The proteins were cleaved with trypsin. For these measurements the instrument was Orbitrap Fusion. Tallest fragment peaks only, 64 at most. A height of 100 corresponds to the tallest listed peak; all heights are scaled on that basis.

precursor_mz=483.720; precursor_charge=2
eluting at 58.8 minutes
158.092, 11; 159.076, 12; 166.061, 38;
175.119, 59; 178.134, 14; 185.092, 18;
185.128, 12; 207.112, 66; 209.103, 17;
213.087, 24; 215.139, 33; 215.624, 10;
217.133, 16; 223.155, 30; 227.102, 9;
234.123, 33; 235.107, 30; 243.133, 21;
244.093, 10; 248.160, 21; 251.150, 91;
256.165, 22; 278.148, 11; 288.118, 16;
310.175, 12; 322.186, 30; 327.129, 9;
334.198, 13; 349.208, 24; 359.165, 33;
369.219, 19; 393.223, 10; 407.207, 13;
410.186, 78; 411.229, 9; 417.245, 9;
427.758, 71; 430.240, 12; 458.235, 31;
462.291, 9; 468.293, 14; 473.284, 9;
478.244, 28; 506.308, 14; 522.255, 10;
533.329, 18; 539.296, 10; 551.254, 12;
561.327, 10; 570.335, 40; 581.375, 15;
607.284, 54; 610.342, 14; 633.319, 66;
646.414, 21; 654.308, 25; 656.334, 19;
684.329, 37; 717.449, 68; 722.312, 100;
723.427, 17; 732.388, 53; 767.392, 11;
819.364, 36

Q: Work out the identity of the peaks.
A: y1+ +R 175.119 | y3+ +TM 407.207 | y4+ +A 478.244 | y5+ +E 607.284 | y6+ +D 722.312 | y7+ +P 819.364 | y7++ 410.186 | y1-NH3+ 158.092 | a2+ 217.133

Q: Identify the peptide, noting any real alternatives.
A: FPDEATMR
Confidence: 0.99
Further peaks fit a co-eluting peptide: LHALALTTK [z=2] - y2+ 248.160 | b2+ 251.150 | b3+ 322.186 | y3+ 349.208 | y4+ 462.291 | b5+ 506.308 | y5+ 533.329 | y6+ 646.414 | y7+ 717.449